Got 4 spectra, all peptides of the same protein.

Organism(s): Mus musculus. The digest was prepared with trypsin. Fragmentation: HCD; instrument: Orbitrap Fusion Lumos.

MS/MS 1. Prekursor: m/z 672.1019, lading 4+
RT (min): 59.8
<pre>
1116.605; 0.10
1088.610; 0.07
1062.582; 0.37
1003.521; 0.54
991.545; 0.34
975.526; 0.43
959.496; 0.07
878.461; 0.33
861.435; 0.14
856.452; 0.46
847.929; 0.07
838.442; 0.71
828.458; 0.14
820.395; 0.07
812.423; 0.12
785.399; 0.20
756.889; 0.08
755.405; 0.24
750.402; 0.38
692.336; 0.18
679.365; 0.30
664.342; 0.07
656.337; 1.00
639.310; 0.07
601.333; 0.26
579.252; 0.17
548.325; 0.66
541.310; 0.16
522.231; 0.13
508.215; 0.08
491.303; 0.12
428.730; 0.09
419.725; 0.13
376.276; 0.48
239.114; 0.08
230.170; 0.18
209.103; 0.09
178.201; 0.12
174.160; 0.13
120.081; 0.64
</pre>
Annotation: 376.276 = y1 +K(tmt), 491.303 = y2 +D, 548.325 = y3 +G, 679.365 = y4 +M, 750.402 = y5 +A, 878.461 = y6 +Q, 991.545 = y7 +I, 1062.582 = y8 +A, 756.889 = y12²⁺, 785.399 = y13²⁺ +G, 541.310 = b5, 656.337 = b6 +D, 755.405 = b7 +V, 856.452 = b8 +T, 428.730 = b8²⁺, 1003.521 = b9 +F, 1116.605 = b10 +I, 847.929 = b16²⁺, 861.435 = y6-NH3, 639.310 = b6-NH3, 838.442 = b8-H2O, 419.725 = b8-H2O²⁺, 959.496 = b18-H2O²⁺, 828.458 = a8, 975.526 = a9, 1088.610 = a10, 209.103 = internal HA, 239.114 = internal TH, 522.231 = internal PDTHA, 120.081 = F immonium, 230.170 = tag ion
Ranked matches: {"RLAAEDVTFIGPDTHAIQAMGDK(tmt)": "99%"}

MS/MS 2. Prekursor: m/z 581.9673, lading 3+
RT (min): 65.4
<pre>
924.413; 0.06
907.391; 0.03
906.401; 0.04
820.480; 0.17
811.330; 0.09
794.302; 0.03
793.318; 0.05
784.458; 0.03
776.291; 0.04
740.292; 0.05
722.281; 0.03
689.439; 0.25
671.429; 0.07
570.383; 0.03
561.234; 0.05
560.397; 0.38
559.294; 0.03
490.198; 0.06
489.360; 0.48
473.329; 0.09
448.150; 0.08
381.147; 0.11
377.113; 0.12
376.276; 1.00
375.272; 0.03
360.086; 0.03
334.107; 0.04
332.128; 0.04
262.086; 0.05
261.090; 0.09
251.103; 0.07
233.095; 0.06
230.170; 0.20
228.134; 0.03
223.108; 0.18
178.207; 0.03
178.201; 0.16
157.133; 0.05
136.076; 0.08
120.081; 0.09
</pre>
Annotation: 376.276 = y1 +K(tmt), 489.360 = y2 +I, 560.397 = y3 +A, 689.439 = y4 +E, 820.480 = y5 +M, 251.103 = b2 +SY, 740.292 = b6, 811.330 = b7 +A, 924.413 = b8 +I, 671.429 = y4-H2O, 233.095 = b2-H2O, 722.281 = b6-H2O, 793.318 = b7-H2O, 794.302 = b7-NH3, 906.401 = b8-H2O, 907.391 = b8-NH3, 223.108 = a2, 228.134 = internal LN, 261.090 = internal ME, 262.086 = internal NM(ox), 332.128 = internal MEA, 334.107 = internal M(ox)DA, 377.113 = internal NM(ox)D, 448.150 = internal NM(ox)DA, 490.198 = internal LNM(ox)D, 136.076 = Y immonium, 230.170 = tag ion
Ranked matches: {"SYLNM(ox)DAIMEAIK(tmt)": "99%"}

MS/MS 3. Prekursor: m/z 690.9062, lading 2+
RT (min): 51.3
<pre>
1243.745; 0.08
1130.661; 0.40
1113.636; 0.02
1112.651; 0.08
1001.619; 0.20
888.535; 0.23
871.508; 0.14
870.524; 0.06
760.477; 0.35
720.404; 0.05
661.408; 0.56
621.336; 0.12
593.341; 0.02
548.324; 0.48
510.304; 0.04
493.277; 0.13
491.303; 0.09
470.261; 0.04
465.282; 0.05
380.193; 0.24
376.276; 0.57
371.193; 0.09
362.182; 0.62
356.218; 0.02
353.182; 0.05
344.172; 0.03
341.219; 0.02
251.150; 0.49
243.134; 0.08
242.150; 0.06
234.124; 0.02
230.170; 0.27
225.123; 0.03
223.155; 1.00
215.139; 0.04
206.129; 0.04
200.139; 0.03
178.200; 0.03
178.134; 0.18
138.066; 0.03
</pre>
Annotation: 376.276 = y1 +K(tmt), 491.303 = y2 +D, 548.324 = y3 +G, 661.408 = y4 +L, 760.477 = y5 +V, 888.535 = y6 +Q, 1001.619 = y7 +I, 1130.661 = y8 +E, 1243.745 = y9 +I, 251.150 = b2 +HI, 380.193 = b3 +E, 493.277 = b4 +I, 621.336 = b5 +Q, 720.404 = b6 +V, 870.524 = y6-H2O, 871.508 = y6-NH3, 1112.651 = y8-H2O, 1113.636 = y8-NH3, 362.182 = b3-H2O, 223.155 = a2, 465.282 = a4, 593.341 = a5, 215.139 = internal IE-CO, 225.123 = internal IE-H2O, 242.150 = internal IQ, 243.134 = internal IE, 341.219 = internal IQV, 353.182 = internal EIQ-H2O, 356.218 = internal IEI, 371.193 = internal EIQ, 470.261 = internal EIQV, 230.170 = tag ion
Ranked matches: {"HIEIQVLGDK(tmt)": "99%"}

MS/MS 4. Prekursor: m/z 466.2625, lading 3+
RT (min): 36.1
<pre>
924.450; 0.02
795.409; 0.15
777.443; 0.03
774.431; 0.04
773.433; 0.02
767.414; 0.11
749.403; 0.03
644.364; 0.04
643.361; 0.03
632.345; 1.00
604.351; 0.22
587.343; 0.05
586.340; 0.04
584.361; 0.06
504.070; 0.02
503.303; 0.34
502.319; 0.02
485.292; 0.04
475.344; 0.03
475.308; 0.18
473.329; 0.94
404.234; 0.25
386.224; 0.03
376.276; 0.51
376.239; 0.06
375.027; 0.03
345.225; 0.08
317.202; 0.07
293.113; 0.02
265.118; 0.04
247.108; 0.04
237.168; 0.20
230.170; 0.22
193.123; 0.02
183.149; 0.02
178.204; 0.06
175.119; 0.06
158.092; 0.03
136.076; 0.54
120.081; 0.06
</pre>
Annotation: 376.276 = y1 +K(tmt), 473.329 = y2 +P, 237.168 = y2²⁺, 317.202 = b1 +(tmt)-S, 404.234 = b2 +S, 503.303 = b3 +V, 632.345 = b4 +E, 795.409 = b5 +Y, 924.450 = b6 +E, 584.361 = y3-H2O, 386.224 = b2-H2O, 485.292 = b3-H2O, 376.239 = a2, 475.308 = a3, 604.351 = a4, 767.414 = a5, 265.118 = internal EY-CO, 293.113 = internal EY, 136.076 = Y immonium, 230.170 = tag ion
Ranked matches: {"(tmt)-SSVEYEPK(tmt)": "99%"}

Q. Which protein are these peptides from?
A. Propionyl-CoA carboxylase alpha chain, mitochondrial (Pcca, Q91ZA3).

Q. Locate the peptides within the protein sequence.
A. SSVEYEPK (48-55), SYLNMDAIMEAIK (116-128), RLAAEDVTFIGPDTHAIQAMGDK (151-173), HIEIQVLGDK (265-274).

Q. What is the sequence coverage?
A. 54 of 724 residues (7%).